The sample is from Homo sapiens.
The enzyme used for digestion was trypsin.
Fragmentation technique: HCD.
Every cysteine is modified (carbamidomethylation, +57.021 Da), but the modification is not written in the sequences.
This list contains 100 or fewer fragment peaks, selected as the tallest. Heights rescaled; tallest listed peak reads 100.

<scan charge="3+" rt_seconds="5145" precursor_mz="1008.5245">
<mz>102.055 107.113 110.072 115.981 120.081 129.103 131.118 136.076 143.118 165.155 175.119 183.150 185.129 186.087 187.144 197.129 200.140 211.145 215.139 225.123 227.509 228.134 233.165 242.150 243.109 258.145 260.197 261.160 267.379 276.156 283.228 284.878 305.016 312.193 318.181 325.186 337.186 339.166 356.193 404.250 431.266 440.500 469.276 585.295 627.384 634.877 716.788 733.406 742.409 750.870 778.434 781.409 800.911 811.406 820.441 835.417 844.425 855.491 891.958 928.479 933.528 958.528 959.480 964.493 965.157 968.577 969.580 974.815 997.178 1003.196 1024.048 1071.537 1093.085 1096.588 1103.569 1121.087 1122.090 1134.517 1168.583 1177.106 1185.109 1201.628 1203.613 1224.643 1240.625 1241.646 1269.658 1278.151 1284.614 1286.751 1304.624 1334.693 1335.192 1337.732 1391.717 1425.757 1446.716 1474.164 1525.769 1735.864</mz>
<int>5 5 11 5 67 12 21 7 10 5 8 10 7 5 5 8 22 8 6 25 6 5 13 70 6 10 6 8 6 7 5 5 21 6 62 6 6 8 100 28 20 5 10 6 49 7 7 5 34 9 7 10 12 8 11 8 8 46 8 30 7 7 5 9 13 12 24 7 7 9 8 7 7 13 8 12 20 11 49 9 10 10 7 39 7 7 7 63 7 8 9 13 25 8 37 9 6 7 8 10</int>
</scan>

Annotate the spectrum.
| m/z | ion |
|---|---|
| 102.055 | immonium E |
| 110.072 | immonium H |
| 129.103 | y1-H2O |
| 136.076 | immonium Y |
| 225.123 | b2-NH3 |
| 242.150 | b2 |
| 258.145 | y2-H2O |
| 276.156 | y2 |
| 339.166 | b3-NH3 |
| 356.193 | b3 |
| 404.250 | y3 |
| 469.276 | b4 |
| 733.406 | y6 |
| 781.409 | y14²⁺ |
| 820.441 | y7 |
| 891.958 | b17-NH3²⁺ |
| 933.528 | y8 |
| 958.528 | y18²⁺ |
| 964.493 | b19²⁺ |
| 1024.048 | y19²⁺ |
| 1096.588 | y9 |
| 1121.087 | y21²⁺ |
| 1185.109 | y22²⁺ |
| 1224.643 | y11 |
| 1240.625 | y23-H2O²⁺ |
| 1278.151 | y24²⁺ |
| 1334.693 | y25²⁺ |
| 1335.192 | y25²⁺+i |
| 1337.732 | y12 |
| 1391.717 | y26²⁺ |

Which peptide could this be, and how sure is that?
IQNIGEQGHMALLGHSLGAYISTLDKEK [0.99]

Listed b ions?
b2, b3, b4 and b19.

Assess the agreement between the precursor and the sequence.
Theory gives m/z 1008.5255; the error is then -1.0 ppm.

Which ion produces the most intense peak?
m/z 356.193 is due to b3, that is, the first 3 residues (IQN), charge 1+.

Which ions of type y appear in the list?
y2, y3, y6, y7, y8, y9, y11, y12, y14, y18, y19, y21, y22, y24, y25 and y26.